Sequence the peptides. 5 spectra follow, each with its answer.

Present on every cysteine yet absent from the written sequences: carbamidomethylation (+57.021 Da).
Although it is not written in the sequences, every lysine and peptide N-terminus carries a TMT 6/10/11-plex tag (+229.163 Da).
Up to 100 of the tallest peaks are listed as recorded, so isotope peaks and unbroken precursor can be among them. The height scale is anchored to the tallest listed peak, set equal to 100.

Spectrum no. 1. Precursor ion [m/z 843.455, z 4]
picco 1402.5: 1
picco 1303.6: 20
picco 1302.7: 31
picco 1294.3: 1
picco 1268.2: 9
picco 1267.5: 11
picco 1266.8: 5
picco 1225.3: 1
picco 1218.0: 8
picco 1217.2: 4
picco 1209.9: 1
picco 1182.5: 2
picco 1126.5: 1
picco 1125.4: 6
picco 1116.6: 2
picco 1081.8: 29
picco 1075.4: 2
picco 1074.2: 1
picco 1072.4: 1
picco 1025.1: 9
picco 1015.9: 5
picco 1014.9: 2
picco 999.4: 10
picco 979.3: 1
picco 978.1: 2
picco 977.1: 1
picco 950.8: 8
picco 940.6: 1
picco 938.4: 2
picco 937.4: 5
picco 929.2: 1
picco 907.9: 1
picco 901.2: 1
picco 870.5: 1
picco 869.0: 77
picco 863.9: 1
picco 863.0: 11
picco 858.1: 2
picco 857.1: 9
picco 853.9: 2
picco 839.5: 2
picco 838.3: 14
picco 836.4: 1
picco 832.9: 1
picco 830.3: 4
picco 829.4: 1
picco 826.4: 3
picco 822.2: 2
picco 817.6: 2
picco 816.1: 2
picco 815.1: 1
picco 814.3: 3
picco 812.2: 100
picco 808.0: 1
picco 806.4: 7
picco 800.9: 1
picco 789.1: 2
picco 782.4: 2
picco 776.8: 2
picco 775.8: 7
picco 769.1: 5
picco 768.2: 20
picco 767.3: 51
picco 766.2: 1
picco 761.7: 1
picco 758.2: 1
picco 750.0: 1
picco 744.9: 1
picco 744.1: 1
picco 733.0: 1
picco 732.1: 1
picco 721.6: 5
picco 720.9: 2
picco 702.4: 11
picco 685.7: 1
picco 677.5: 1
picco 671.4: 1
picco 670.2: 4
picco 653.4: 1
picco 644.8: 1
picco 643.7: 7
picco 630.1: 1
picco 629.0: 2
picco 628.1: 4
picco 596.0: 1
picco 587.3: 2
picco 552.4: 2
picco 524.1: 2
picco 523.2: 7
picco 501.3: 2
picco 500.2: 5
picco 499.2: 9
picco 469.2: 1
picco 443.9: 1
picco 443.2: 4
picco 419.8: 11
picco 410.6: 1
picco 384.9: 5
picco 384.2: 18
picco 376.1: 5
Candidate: VLTLSEDSPYETLHSFISNAVAPFFK
Confidence: 0.99
Bonds covered: 9 of 25
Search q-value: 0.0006
Protein: Cytoplasmic dynein 1 heavy chain 1 (Dync1h1, Q9JHU4)
Protein positions: 135-160
Order not fixed by the main ion series: L2-F16, S18-A20
Peak labels:
y4: 767.3
b22(2+): 1302.7
b17(2+): 1081.8
y4 iso1: 768.2
y4(2+): 384.2
y5: 838.3
y5(2+): 419.8
b21(2+): 1267.5
b16(2+): 1025.1
b20(2+): 1218.0
y2: 523.2
b16-H2O(2+): 1015.9
y6: 937.4
y1: 376.1
b13-H2O(2+): 830.3
y3: 670.2
y25(3+): 1014.9
y2 iso1: 524.1
y6 iso1: 938.4
y3 iso1: 671.4

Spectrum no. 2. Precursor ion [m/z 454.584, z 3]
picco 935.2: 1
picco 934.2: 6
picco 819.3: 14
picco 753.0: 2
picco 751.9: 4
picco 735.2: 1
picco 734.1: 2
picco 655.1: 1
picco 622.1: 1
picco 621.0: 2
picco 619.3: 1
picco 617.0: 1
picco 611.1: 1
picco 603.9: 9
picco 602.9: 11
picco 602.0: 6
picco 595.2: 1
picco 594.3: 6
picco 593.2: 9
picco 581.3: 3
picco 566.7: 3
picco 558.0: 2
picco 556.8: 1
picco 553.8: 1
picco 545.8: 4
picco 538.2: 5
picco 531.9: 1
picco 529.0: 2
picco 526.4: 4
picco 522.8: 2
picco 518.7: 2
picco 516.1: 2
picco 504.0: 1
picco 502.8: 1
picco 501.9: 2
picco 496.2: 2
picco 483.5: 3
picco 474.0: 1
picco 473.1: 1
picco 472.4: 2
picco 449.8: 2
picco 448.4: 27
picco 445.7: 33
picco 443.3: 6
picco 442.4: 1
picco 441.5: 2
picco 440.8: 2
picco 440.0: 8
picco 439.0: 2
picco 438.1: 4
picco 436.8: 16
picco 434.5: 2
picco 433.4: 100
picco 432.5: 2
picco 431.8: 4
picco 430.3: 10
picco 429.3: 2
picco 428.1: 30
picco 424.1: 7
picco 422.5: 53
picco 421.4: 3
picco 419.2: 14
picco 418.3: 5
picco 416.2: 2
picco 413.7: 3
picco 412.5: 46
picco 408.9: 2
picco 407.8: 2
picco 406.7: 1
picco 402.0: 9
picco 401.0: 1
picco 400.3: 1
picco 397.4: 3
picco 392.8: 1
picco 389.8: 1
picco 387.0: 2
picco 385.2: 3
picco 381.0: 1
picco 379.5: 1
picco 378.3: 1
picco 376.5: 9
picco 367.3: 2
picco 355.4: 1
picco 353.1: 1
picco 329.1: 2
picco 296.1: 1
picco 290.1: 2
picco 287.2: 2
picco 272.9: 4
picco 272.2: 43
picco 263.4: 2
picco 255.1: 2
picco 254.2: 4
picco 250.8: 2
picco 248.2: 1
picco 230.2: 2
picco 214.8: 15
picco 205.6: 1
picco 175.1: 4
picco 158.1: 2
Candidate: TVYPEDRPR
Confidence: 0.99
Bonds covered: 6 of 8
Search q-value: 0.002
Protein: Arginine/serine-rich protein 1 (Rsrp1, Q3UC65)
Protein positions: 155-163
Order not fixed by the main ion series: T1-V2, P4-E5
Peak labels:
y2 or y4(2+): 272.2
y3: 428.1
parent-H2O(3+): 448.4
y3(2+): 214.8
b5: 819.3
b2: 430.3
y6-H2O(2+) or y6-NH3(2+): 376.5
a2: 402.0
b3: 593.2
b7(2+): 545.8
y1: 175.1
y6(2+): 385.2

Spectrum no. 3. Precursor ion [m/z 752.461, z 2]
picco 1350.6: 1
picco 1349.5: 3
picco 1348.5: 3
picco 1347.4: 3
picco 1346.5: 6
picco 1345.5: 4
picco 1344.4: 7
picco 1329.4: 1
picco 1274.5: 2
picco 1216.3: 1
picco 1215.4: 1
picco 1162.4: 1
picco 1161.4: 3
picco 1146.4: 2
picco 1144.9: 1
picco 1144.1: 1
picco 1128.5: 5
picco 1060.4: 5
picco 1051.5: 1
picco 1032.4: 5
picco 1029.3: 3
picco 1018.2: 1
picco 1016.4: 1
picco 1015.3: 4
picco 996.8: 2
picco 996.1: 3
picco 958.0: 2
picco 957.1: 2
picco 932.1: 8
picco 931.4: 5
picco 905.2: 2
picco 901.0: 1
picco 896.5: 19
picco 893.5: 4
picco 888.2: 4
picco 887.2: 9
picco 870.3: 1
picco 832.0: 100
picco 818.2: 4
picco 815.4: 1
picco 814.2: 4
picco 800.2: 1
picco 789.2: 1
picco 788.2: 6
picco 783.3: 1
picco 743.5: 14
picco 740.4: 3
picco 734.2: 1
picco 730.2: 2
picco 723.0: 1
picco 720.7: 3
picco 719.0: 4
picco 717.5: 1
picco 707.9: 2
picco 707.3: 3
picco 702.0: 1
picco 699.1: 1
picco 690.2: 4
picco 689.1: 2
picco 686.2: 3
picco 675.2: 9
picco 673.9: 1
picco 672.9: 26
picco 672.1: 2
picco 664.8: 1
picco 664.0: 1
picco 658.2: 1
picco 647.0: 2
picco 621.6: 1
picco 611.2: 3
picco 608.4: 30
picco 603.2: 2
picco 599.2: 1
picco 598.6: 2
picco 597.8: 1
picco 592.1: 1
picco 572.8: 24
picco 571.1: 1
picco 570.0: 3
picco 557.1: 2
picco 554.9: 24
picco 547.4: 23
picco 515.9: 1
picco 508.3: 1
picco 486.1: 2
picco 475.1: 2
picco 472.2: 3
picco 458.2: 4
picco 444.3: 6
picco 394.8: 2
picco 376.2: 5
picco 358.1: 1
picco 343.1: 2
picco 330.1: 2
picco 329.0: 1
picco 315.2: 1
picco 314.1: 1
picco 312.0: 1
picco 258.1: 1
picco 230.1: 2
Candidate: LETLQSQVK
Confidence: 0.99
Bonds covered: 7 of 8
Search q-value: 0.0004
Protein: DnaJ homolog subfamily C member 10 (Dnajc10, Q9DC23)
Protein positions: 779-787
Order not fixed by the main ion series: S6-Q7
Peak labels:
b3-H2O: 554.9
parent-H2O(2+): 743.5
a2: 444.3
y6: 931.4
y1: 376.2
b8: 1128.5
y7: 1032.4
y4: 690.2
y2-NH3: 458.2
y7-NH3: 1015.3
b5: 814.2
y5: 818.2
b2: 472.2
b4: 686.2
y8: 1161.4
b7: 1029.3
y7-NH3 iso1: 1016.4
y8 iso1: 1162.4

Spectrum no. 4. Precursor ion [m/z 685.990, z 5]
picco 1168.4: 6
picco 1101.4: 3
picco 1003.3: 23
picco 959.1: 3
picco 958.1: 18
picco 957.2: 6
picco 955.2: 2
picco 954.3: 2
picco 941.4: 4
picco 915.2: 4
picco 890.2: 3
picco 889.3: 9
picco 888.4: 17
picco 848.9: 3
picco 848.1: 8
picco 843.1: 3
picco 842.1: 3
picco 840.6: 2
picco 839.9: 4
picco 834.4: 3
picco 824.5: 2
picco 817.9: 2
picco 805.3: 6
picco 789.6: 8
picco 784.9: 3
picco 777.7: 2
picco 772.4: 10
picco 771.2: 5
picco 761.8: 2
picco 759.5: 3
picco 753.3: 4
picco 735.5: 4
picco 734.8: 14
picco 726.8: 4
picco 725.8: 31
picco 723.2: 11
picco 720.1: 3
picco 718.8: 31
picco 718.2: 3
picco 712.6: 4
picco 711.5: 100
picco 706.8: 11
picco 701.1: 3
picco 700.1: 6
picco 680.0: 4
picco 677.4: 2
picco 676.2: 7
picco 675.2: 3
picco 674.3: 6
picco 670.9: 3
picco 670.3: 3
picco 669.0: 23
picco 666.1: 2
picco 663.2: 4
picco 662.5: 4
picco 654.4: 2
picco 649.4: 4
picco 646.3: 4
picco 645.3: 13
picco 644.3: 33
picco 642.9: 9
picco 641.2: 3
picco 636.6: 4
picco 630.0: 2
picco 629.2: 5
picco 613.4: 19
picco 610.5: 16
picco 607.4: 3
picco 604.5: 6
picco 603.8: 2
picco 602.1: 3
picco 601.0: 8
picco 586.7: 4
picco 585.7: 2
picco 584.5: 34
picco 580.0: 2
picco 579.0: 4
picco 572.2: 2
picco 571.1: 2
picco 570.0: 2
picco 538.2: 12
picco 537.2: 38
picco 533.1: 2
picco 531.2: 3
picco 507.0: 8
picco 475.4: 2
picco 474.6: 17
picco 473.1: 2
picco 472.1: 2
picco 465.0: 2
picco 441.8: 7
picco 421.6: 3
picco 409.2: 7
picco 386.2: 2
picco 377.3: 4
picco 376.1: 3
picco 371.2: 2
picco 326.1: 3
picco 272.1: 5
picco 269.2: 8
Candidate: KPAAGLSAAPVPPAAAPLLDFSSDSVPPAPR
Confidence: 0.90
Bonds covered: 6 of 30
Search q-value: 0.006
Protein: Reticulon-4 (Rtn4, Q99P72)
Protein positions: 59-89
Order not fixed by the main ion series: K1-A9, P10-V11, P12-F21, S22-D24, S25-V26, P27-A29, P30-R31
Peak labels:
b11(2+): 711.5
y5: 537.2
y20(2+): 1003.3
b9(2+): 613.4
y5 iso1: 538.2
y7: 723.2
y5(2+): 269.2
y10(2+): 507.0
y2: 272.1

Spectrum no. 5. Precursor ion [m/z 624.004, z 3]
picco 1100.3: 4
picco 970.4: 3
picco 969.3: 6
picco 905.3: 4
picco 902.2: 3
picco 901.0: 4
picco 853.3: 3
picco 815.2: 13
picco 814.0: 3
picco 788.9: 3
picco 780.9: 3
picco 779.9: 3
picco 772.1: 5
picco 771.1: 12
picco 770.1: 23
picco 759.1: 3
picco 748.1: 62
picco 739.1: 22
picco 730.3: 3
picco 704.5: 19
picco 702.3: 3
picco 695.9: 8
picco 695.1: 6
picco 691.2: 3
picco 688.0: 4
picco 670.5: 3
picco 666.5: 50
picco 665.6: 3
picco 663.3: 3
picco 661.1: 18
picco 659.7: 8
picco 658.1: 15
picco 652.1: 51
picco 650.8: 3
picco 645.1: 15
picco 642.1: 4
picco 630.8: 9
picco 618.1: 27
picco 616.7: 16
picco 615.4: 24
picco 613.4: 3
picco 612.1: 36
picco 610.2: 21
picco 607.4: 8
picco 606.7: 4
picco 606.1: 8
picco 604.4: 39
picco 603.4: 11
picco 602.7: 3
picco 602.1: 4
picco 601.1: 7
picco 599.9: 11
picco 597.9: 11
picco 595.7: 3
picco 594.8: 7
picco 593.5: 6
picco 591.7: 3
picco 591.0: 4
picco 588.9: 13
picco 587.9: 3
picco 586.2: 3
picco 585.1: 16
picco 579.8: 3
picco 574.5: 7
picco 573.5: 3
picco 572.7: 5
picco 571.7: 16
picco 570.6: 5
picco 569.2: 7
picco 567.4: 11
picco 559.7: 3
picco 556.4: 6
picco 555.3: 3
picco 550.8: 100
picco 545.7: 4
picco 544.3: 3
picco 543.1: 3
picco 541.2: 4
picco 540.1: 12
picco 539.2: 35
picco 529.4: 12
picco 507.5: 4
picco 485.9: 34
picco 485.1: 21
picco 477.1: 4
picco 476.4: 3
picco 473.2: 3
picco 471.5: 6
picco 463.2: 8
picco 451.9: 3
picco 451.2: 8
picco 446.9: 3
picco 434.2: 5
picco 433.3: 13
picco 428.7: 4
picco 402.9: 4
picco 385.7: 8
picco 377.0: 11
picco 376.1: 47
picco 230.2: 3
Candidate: TAAQTGPLMCAYK
Confidence: 0.99
Bonds covered: 7 of 12
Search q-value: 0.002
Protein: Membrane-associated phosphatidylinositol transfer protein 1 (Pitpnm1, O35954)
Protein positions: 179-191
Order not fixed by the main ion series: T1-A3, Q4-T5, G6-L8
Peak labels:
b9(2+): 550.8
b12(2+): 748.1
b11(2+): 666.5
y1: 376.1
y2: 539.2
parent-H2O(3+): 618.1
y4 or y12(2+): 770.1
b8(2+): 485.1
y3: 610.2
y8(2+): 585.1
y2 iso1: 540.1
y1 iso1: 377.0
b10(2+): 630.8
y4(2+): 385.7
b8: 969.3
b9: 1100.3
b5: 702.3
b3: 473.2
b8 iso1: 970.4

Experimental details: Sample from Mus musculus. Peptides were produced with trypsin as the protease. Method used for fragmentation: CID. Fragment m/z values are accurate only to about 0.5.